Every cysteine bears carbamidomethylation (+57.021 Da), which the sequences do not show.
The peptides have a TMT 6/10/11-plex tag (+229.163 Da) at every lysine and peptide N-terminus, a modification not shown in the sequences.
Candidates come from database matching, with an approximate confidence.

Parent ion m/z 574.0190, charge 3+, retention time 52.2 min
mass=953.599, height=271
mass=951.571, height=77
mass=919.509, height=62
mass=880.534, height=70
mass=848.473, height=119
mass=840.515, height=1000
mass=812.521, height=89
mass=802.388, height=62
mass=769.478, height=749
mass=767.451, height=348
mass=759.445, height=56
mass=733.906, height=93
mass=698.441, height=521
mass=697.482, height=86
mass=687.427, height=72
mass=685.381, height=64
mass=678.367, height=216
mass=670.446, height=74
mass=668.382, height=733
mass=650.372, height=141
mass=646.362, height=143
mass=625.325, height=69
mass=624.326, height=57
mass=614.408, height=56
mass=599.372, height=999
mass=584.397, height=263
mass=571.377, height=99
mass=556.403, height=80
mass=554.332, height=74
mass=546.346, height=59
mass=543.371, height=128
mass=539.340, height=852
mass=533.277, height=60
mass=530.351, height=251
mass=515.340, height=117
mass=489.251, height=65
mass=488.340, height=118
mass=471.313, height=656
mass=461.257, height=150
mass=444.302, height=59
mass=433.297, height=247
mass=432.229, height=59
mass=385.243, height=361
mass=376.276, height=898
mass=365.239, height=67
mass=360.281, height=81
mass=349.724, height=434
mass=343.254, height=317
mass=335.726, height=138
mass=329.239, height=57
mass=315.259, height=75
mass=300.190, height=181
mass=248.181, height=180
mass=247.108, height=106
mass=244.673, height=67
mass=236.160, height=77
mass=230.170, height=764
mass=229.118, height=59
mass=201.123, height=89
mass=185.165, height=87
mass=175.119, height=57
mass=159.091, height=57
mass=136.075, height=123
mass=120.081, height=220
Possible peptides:
#1 LQQVAALVEYK - 0.99
PTMs: only the fixed ones | Formula: C74[13C]8H136N16[15N]2O21 | Monoisotopic mass: 1719.0337 Da | Explained intensity: 64% | Protein: Plexin-B3 (Plxnb3, D3ZLH5) | Location: 1888-1898
Identified fragments:
- Y immonium, 136.075
- internal VE-CO, 201.123
- internal VE, 229.118
- intact tag, 230.170
- a1, 315.259
- b1, 343.254
- y1, 376.276
- b2, 471.313
- y2, 539.340
- a3, 571.377
- b3, 599.372
- y3-H2O, 650.372
- y3, 668.382
- a4, 670.446
- b4, 698.441
- y4, 767.451
- b5, 769.478
- a6, 812.521
- b6, 840.515
- y5, 880.534
- y6, 951.571
- b7, 953.599

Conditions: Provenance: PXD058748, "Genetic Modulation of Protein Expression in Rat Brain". The sample comes from Rattus norvegicus. Cleavage enzyme: trypsin. The peptide ions were fragmented by HCD; the mass spectrometer was Orbitrap Fusion.